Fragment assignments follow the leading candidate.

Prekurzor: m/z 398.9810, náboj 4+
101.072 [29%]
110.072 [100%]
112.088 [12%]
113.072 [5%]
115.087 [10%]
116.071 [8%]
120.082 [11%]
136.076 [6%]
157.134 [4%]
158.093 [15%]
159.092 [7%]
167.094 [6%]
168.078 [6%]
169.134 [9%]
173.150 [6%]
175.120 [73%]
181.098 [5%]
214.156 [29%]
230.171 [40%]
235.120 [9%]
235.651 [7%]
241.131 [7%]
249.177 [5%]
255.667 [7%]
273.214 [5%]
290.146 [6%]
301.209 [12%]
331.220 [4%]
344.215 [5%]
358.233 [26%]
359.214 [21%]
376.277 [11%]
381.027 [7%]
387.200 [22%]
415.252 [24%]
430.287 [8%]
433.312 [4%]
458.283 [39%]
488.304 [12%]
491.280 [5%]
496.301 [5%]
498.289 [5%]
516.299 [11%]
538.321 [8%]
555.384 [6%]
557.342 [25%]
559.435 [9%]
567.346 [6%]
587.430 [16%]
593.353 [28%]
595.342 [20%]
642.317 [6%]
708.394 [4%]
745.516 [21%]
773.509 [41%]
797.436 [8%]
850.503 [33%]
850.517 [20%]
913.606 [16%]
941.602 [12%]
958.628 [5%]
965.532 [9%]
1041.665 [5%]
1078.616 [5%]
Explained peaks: 175.120 [y1] | 290.146 [y2] | 387.200 [y3] | 587.430 [b1] | 773.509 [b2] | 941.602 [b4] | 158.093 [y1-NH3] | 559.435 [a1] | 745.516 [a2] | 913.606 [a4] | 101.072 [imm(Q)] | 110.072 [imm(H)] | 112.088 [imm(R-NH3)] | 159.092 [imm(W)] | 230.171 [cleaved tag]
Candidate sequences: {"(+229.16)-K(+229.16)WPAQHPDR": 0.98}
Modified residues: a TMT 6/10/11-plex tag on the N-terminus and a TMT 6/10/11-plex tag on K1 | Calculated mass: 1591.8989 Da | Precursor error: -2.5 ppm | Backbone bonds with an ion: 6 of 8 | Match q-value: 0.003 | Protein match: Glutathione S-transferase (H16_B0571, Q0K3Q6) | Species: Cupriavidus necator | Stretches of unproven order: P3-A4, Q5-H6

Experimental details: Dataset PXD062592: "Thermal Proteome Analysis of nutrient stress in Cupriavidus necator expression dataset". This sample is of Cupriavidus necator H16 origin. The digesting enzyme was trypsin. Mass spectrometer used: Q Exactive. The peak lists were processed by MaxQuant, which moves fragments of known charge to their 1+ m/z.